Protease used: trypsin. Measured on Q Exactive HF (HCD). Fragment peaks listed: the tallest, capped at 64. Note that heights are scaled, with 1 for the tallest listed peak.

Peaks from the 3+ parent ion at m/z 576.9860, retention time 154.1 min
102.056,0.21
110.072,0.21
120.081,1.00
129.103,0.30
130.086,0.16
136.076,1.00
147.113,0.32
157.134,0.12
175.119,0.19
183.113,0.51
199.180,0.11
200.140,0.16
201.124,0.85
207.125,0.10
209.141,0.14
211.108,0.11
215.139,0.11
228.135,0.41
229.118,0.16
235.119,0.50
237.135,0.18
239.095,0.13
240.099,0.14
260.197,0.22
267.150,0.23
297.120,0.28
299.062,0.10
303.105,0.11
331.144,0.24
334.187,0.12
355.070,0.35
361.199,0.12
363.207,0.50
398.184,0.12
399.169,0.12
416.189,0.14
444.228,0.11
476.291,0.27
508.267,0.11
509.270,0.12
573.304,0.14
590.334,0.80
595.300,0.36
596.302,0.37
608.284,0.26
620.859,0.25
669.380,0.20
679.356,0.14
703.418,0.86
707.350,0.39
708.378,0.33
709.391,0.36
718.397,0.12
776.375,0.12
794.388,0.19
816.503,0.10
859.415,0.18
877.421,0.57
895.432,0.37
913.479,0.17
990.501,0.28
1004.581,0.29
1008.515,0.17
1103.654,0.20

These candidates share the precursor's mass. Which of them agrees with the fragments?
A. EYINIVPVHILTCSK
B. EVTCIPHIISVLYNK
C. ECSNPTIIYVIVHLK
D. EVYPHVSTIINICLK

Answer: D
b and y ions that find a matching peak: 1 for A, 2 for B, 2 for C and 12 for D.

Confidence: confident
Ion assignments: 136.076 immonium Y, 703.418 y(6), 201.124 a(2), 590.334 y(5), 235.119 internal PH, 363.207 y(3), 228.135 internal IN, 707.350 b(6)-H2O, 895.432 b(8)-H2O, 147.113 y(1), 129.103 y(1)-H2O, 1004.581 y(9), 476.291 y(4), 608.284 b(5)-H2O, 620.859 y(11)++, 331.144 internal NIC, 260.197 y(2), 102.056 a(1), 110.072 immonium H, 1103.654 y(10), 669.380 y(12)++, 794.388 b(7)-H2O, 237.135 internal HV, 1008.515 b(9)-H2O, 229.118 b(2), 200.140 internal IN-CO, 130.086 y(1)-NH3, 209.141 internal HV-CO, 573.304 y(5)-NH3, 398.184 internal YPH, 334.187 internal PHV, 211.108 b(2)-H2O, 444.228 internal INIC, 215.139 internal TI, 816.503 y(7), 207.125 internal PH-CO